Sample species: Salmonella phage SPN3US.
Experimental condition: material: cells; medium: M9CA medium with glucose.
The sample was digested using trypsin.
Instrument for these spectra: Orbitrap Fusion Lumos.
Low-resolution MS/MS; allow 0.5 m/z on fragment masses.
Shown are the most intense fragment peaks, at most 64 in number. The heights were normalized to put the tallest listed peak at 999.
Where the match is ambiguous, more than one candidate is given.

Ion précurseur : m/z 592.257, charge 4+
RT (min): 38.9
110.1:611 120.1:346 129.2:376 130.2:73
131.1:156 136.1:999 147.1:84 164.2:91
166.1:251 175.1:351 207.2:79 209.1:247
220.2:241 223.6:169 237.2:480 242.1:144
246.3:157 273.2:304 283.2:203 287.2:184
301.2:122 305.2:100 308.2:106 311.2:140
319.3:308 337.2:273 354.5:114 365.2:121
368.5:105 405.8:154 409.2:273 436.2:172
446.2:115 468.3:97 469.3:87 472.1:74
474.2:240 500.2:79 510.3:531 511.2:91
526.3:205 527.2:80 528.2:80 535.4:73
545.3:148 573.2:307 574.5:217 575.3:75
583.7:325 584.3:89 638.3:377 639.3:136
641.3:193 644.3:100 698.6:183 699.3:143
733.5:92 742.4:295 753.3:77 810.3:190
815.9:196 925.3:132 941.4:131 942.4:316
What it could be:
1) VHAQHYFSDDN[-17.0265]GSDGDKTYAR: 70%
2) something else: 30%
Precursor neutral mass: 2364.999 Da
What each peak is:
110.1:611(imm(H)) 120.1:346(imm(F)) 129.2:376(?) 130.2:73(?)
131.1:156(?) 136.1:999(imm(Y)) 147.1:84(?) 164.2:91(?)
166.1:251(?) 175.1:351(y1) 207.2:79(?) 209.1:247(a2)
220.2:241(?) 223.6:169(?) 237.2:480(b2) 242.1:144(?)
246.3:157(y2) 273.2:304(?) 283.2:203(?) 287.2:184(b5 2+)
301.2:122(?) 305.2:100(?) 308.2:106(b3) 311.2:140(?)
319.3:308(?) 337.2:273(?) 354.5:114(?) 365.2:121(?)
368.5:105(?) 405.8:154(y7 2+) 409.2:273(y3) 436.2:172(b4)
446.2:115(?) 468.3:97(?) 469.3:87(?) 472.1:74(?)
474.2:240(?) 500.2:79(?) 510.3:531(y4) 511.2:91(y4 isotope)
526.3:205(y10-H2O 2+) 527.2:80(?) 528.2:80(?) 535.4:73(y10 2+)
545.3:148(a5) 573.2:307(b5) 574.5:217(?) 575.3:75(?)
583.7:325(y11 2+) 584.3:89(?) 638.3:377(y5) 639.3:136(y5 isotope)
641.3:193(y12 2+) 644.3:100(?) 698.6:183(?) 699.3:143(?)
733.5:92(y14-H2O 2+) 742.4:295(y14 2+) 753.3:77(y6) 810.3:190(y7)
815.9:196(y15 2+) 925.3:132(y8) 941.4:131(?) 942.4:316(a8)